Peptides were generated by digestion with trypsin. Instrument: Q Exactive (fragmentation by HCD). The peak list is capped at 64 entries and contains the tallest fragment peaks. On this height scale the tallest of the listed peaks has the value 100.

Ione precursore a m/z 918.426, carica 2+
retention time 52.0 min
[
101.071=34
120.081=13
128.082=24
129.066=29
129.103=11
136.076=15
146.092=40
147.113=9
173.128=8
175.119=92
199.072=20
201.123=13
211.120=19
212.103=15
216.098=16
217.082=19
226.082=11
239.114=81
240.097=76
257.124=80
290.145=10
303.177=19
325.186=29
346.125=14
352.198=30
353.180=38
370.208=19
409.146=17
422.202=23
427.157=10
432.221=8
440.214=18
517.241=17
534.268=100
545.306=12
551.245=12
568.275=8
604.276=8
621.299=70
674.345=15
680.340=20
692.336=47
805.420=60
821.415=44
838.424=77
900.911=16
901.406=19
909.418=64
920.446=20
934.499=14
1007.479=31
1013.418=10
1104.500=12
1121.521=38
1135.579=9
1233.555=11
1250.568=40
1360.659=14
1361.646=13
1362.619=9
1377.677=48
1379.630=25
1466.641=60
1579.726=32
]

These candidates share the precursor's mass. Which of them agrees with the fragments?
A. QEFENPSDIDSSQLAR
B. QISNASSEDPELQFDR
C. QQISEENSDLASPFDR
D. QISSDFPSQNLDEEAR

Pick C, QQISEENSDLASPFDR. How many b and y ions does each candidate match? 1 for A, 2 for B, 14 for C and 2 for D.

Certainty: firm
Peak identities:
175.119 → y1
290.145 → y2
534.268 → y4
621.299 → y5
692.336 → y6
805.420 → y7
920.446 → y8
1007.479 → y9
1121.521 → y10
1250.568 → y11
1466.641 → y13
1579.726 → y14
257.124 → b2
370.208 → b3
517.241 → y4-17
604.276 → y5-17
1104.500 → y10-17
239.114 → b2-18
240.097 → b2-17
352.198 → b3-18
353.180 → b3-17
440.214 → b4-17
568.275 → b5-18
1013.418 → b9-18
101.071 → a1
909.418 → prec-18(2+)
173.128 → internal-IS-28
199.072 → internal-SE-18
201.123 → internal-IS
217.082 → internal-SE
346.125 → internal-SEE
120.081 → immonium F